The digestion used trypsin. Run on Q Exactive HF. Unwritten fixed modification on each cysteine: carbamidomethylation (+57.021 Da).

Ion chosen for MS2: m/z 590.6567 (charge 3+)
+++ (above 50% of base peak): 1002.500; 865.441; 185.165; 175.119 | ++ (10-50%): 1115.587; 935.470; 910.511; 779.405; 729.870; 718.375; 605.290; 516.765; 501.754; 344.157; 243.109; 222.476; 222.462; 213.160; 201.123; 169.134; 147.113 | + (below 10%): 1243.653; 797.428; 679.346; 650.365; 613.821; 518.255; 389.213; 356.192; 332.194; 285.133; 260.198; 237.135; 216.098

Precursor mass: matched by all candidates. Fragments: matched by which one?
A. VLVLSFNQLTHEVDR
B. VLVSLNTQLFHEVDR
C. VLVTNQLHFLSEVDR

C fits best. Series b and y, matched ions: 6 for A, 6 for B and 14 for C.

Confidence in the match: high, 99%
Assignments: 175.119 -> y(1), 389.213 -> y(3), 518.255 -> y(4), 605.290 -> y(5), 718.375 -> y(6), 865.441 -> y(7), 1002.500 -> y(8), 501.754 -> y(8)²⁺, 1115.587 -> y(9), 1243.653 -> y(10), 679.346 -> y(11)²⁺, 729.870 -> y(12)²⁺, 779.405 -> y(13)²⁺, 213.160 -> b(2), 185.165 -> a(2), 201.123 -> int. VT, 216.098 -> int. TN, 243.109 -> int. NQ, 285.133 -> int. HF, 344.157 -> int. TNQ, 356.192 -> int. NQL